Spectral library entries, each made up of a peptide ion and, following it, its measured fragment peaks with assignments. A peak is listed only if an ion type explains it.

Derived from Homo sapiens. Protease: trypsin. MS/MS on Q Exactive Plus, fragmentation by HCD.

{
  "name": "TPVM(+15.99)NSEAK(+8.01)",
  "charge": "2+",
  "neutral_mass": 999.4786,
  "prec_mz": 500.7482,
  "mz": [137.1169,155.1270,169.1335,171.1133,189.0865,197.1290,199.1079,217.0819,226.1644,288.1195,298.1766,344.1656,418.2233,442.2393,450.2237,468.7457,556.2833,639.3215,703.3190,738.3885,785.3563,802.3835,835.4410,899.4406],
  "y": [33,38,47,67,41,30,35,60,55,9,14,12,53,11,100,13,26,51,55,38,98,60,14,12],
  "annotation": ["y(1)-H2O","y(1)","internal PV-CO","a(2)","internal SE-CO","internal PV","b(2)","internal SE","y(2)","internal SEA","b(3)","internal PVM(+15.99)","y(8)-CH4SO 2+","y(4)","y(8) 2+","precursor-CH4SO 2+","y(5)","y(6)-CH4SO","y(6)","y(7)-CH4SO","y(7)-NH3","y(7)","y(8)-CH4SO","y(8)"]
}
Confidence: high